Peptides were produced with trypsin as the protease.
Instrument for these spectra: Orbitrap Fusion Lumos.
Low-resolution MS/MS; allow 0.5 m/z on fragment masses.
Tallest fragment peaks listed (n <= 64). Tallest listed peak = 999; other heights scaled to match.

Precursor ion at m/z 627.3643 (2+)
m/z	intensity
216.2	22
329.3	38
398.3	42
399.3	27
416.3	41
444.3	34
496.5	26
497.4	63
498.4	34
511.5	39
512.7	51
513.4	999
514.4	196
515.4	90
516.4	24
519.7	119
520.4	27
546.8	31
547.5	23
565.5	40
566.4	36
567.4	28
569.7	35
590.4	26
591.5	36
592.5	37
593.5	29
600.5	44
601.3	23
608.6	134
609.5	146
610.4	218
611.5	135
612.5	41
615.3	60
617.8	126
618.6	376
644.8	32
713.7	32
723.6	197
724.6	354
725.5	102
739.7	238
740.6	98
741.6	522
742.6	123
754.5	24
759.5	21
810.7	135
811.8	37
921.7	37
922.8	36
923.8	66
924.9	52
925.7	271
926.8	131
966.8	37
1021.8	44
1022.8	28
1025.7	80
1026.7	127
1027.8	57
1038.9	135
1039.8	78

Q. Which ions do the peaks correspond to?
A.
  513.4 y5
  741.6 b7
  618.6 precursor-H2O^2
  724.6 b7-NH3
  925.7 y9
  739.7 y7
  610.4 b6-H2O
  723.6 b7-H2O
  514.4 y5 13C
  609.5 y6-NH3
  1038.9 y10
  810.7 y8
  608.6 y6-H2O
  926.8 y9 13C
  742.6 b7 13C
  725.5 b7-NH3 13C
  740.6 y7 13C
  515.4 b5
  1039.8 y10 13C
  497.4 b5-H2O
  600.5 a6
  1021.8 y10-NH3
  329.3 b3
  811.8 y8 13C
  966.8 b10
  444.3 b4
  1022.8 y10-NH3 13C
  496.5 y5-NH3
  516.4 b5 13C
  216.2 b2

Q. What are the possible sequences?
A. NTLDALLPGALR (confidence 0.99)

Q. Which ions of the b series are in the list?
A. b2, b3, b4, b5, b7 and b10.